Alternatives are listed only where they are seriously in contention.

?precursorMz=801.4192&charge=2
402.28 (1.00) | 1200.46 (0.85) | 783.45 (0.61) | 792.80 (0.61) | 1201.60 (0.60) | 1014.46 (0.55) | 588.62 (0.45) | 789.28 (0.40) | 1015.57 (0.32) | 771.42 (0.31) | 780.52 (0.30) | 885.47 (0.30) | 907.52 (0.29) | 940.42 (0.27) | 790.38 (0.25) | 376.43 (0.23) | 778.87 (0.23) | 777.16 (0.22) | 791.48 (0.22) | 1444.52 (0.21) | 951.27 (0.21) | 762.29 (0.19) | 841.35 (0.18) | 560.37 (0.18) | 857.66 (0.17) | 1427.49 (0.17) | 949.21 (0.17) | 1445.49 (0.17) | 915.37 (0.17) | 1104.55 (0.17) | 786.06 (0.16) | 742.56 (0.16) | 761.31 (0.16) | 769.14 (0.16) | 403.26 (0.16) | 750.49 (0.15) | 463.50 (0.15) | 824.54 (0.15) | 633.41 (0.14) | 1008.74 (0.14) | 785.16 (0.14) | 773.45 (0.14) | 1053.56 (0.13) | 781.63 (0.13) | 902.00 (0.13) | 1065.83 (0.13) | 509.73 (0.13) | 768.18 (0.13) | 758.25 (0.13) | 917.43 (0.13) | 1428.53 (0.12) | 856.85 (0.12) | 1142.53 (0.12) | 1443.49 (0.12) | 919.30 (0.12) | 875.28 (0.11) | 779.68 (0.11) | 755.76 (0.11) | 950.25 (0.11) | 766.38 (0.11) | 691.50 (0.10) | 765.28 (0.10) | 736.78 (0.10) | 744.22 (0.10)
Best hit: [+229.1629]-GDWPGVVLNMER
Conf.: secure, 99%
Mods: a TMT 6/10/11-plex tag on the N-terminus | Formula: C68[13C]4H113N18[15N]O20S | Mass error: +0.2 ppm | From protein: Prolyl 3-hydroxylase 1 (P3h1, Q3V1T4) | Measured neutral mass: 1600.824 Da
Identified fragments:
* 761.31 = y6
* 917.43 = y8
* 1014.46 = y9
* 1200.46 = y10
* 402.28 = b2
* 841.35 = b6
* 940.42 = b7
* 1053.56 = b8
* 1427.49 = b11
* 560.37 = a3
* 792.80 = precursor-H2O^2
* 403.26 = b2+i
* 1015.57 = y9+i
* 1201.60 = y10+i
* 1428.53 = b11+i

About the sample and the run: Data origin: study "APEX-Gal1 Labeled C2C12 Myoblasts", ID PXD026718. The sample was prepared from Mus musculus. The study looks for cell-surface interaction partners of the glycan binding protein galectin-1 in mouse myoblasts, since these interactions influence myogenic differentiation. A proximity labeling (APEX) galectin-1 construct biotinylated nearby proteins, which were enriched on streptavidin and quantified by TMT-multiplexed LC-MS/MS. Recorded for this sample: strain: C2C12; material: myoblast cells; treatment: APEX-galectin-1 proximity labeling; extract: streptavidin enrichment of biotinylated proteins. The protease here was trypsin. The fragmentation method was CID, and the measurements were made on Orbitrap Fusion. Fragment masses are of low resolution, good to about 0.5 m/z.